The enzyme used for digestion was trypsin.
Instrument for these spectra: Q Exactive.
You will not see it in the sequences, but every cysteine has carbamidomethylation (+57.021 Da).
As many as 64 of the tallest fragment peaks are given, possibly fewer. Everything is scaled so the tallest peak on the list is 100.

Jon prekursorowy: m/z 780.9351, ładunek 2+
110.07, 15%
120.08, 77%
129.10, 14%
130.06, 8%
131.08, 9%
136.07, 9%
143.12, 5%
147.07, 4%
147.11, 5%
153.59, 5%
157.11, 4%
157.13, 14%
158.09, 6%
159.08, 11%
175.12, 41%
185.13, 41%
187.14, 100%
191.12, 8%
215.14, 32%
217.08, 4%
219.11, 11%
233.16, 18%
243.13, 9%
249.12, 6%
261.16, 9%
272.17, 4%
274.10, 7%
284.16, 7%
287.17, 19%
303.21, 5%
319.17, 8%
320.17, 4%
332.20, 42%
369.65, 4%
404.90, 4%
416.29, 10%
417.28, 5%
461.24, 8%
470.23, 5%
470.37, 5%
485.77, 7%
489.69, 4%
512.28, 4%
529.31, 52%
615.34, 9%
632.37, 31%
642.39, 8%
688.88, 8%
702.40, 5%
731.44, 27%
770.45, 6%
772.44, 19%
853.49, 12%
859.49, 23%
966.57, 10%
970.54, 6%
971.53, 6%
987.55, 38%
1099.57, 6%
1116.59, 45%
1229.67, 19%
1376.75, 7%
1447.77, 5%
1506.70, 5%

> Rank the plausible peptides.
IAFLEQQVSELKR, probability 0.99

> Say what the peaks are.
immonium F at 120.08 | y1-H2O+ at 157.11 | a2+ at 157.13 | y1-NH3+ at 158.09 | y1+ at 175.12 | b2+ at 185.13 | AF-CO internal at 191.12 | LE-CO internal at 215.14 | SE internal at 217.08 | AF internal at 219.11 | FL-CO internal at 233.16 | LE internal at 243.13 | FL internal at 261.16 | y2+ at 303.21 | b3+ at 332.20 | y3+ at 416.29 | AFLE internal at 461.24 | y8-NH3++ at 485.77 | y10++ at 615.34 | y5+ at 632.37 | y11++ at 688.88 | y6+ at 731.44 | p-NH3++ at 772.44 | y7+ at 859.49 | y8-NH3+ at 970.54 | y8+ at 987.55 | y9-NH3+ at 1099.57 | y9+ at 1116.59 | y10+ at 1229.67 | y11+ at 1376.75 | y12+ at 1447.77

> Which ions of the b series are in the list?
b2 and b3.